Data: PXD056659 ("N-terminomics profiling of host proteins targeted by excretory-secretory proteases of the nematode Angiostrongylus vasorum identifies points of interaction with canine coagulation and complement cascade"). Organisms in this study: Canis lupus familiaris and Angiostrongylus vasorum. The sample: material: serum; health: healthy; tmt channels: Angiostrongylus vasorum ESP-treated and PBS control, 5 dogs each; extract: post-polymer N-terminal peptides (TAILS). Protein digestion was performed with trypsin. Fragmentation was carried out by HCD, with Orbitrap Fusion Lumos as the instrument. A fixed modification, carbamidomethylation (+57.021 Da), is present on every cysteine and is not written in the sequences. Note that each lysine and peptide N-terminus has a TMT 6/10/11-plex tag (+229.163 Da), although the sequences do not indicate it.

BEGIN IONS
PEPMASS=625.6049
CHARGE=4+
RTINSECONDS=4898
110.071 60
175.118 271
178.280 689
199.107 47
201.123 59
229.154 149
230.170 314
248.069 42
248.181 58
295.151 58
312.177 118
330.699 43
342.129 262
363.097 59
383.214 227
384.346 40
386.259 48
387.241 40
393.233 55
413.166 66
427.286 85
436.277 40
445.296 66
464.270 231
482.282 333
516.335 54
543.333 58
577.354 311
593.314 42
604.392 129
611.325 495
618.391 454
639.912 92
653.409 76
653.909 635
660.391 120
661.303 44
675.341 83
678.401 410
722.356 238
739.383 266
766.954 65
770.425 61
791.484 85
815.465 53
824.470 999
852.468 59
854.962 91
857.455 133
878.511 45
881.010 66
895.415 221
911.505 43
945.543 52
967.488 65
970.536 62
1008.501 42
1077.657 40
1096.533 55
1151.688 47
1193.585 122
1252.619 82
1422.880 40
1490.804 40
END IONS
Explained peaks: 110.07 Imm-H | 175.12 y1+ | 201.12 LS internal | 230.17 whole tag | 295.15 y2-NH3+ | 312.18 y2+ | 342.13 PED internal | 383.21 y3+ | 393.23 b1+ | 413.17 APED internal | 427.29 SK-H2O internal | 436.28 a2+ | 445.30 SK internal | 464.27 b2+ | 482.28 y4+ | 516.34 SKA internal | 577.35 b3+ | 593.31 y5-H2O+ | 611.33 y5+ | 618.39 b7++ | 653.91 b8++ | 660.39 b4-H2O+ | 678.40 b4+ | 722.36 y6-NH3+ | 739.38 y6+ | 766.95 b10++ | 791.48 b5+ | 815.47 b11-H2O++ | 824.47 b11++ | 852.47 y7+ | 854.96 y13++ | 878.51 b6+ | 881.01 b12++ | 911.51 y14++ | 967.49 y8+ | 1096.53 y9+ | 1193.59 y10+
Leading candidate: YALTLSKAPEDLQEVAHR - firm, 99%
Calculated mass: 2498.3899 Da
Mass error: +0.3 ppm
Explained intensity: 74%
Bond coverage: 17 of 17
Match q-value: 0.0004
Neutral mass: 2498.390 Da